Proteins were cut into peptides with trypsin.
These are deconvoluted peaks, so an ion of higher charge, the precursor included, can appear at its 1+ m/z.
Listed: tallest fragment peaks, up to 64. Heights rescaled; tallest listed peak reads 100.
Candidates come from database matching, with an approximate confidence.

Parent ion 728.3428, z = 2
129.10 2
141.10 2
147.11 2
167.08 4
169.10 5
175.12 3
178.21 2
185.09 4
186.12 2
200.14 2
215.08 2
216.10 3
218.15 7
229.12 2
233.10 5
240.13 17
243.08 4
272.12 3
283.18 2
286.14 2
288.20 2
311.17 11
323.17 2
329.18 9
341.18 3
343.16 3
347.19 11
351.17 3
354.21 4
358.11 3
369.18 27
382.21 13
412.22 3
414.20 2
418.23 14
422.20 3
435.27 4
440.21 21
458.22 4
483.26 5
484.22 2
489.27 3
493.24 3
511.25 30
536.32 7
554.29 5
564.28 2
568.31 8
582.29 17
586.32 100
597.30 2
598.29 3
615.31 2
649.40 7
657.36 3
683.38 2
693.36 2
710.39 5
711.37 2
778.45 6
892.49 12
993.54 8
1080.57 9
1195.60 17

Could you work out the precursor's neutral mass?
Using (m/z − 1.00728) × 2, the mass is 1454.671 Da.

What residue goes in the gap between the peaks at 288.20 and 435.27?
The interval measures 147.07 and matches phenylalanine (F), residue mass 147.07.

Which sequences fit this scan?
EMDSTNELTFLR
Assignment confidence: high, 99%
Other contenders: nothing close

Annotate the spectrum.
y1: 175.12
a2: 233.10
b2-H2O: 243.08
y2: 288.20
b3-H2O: 358.11
y3: 435.27
y4: 536.32
y5: 649.40
y6: 778.45
y7: 892.49
y8: 993.54
y9: 1080.57
y10: 1195.60

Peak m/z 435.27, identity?
Ion: y3. m/z: 435.27. Corresponds to the last 3 residues (FLR), charge 1+.